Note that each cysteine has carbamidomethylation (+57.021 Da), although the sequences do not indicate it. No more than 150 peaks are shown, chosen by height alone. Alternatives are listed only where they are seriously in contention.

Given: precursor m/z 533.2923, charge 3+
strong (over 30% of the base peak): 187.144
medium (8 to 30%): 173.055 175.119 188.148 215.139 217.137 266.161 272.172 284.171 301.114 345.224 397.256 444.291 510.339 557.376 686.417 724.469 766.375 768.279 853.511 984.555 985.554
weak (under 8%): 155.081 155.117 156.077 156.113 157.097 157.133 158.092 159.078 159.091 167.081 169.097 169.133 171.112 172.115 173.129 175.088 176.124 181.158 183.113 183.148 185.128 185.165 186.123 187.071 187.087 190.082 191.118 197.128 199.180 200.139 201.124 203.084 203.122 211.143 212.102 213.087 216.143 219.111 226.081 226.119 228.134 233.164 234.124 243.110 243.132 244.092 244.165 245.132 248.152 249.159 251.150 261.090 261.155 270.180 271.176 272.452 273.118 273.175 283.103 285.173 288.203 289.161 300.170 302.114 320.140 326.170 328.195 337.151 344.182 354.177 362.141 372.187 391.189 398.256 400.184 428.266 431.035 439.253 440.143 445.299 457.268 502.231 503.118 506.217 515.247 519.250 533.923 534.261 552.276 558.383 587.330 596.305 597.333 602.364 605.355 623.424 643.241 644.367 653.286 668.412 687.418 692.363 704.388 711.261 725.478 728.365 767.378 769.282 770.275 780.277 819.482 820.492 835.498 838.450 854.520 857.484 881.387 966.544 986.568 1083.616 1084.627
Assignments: y2 284.171 | y3 397.256 | y4 510.339 | y5 623.424 | y6 724.469 | y7 853.511 | y8 984.555 | y9 1083.616 | y12++ 692.363 | b2 215.139 | b5 515.247 | y2-H2O 266.161 | y7-H2O 835.498 | y8-H2O 966.544 | y10-H2O++ 597.333 | b2-H2O 197.128 | b6-H2O 596.305 | a2 187.144 | a3 244.165 | IG internal 171.112 | GD internal 173.055 | QV-CO internal 200.139 | QV internal 228.134 | DQ internal 244.092 | IH internal 251.150 | ME internal 261.090 | GDQ internal 301.114 | ETI-H2O internal 326.170 | ETI internal 344.182 | GDQV internal 400.184 | ETIL internal 457.268 | a2 isotope 188.148 | b2 isotope 216.143 | y2 isotope 285.173 | y3 isotope 398.256 | y6 isotope 725.478 | y7 isotope 854.520 | y8 isotope 985.554 | y9 isotope 1084.627
Possible peptides:
- TIGDQVMETILIHK (0.99)
Mods: none
Chemical formula: C70H120N18O22S
Theoretical neutral mass: 1596.8545 Da
Precursor mass error: +0.3 ppm
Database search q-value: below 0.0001
Order not fixed by the main ion series: T1-I2, G3-Q5, H13-K14

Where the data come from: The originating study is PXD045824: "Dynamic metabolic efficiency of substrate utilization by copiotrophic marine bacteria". The study covers Alteromonas macleodii and Ruegeria pomeroyi DSS-3. Experimental condition: strain: DSS-3; material: cells; medium: acetate. Protein digestion was performed with trypsin. Data were collected on Orbitrap Fusion.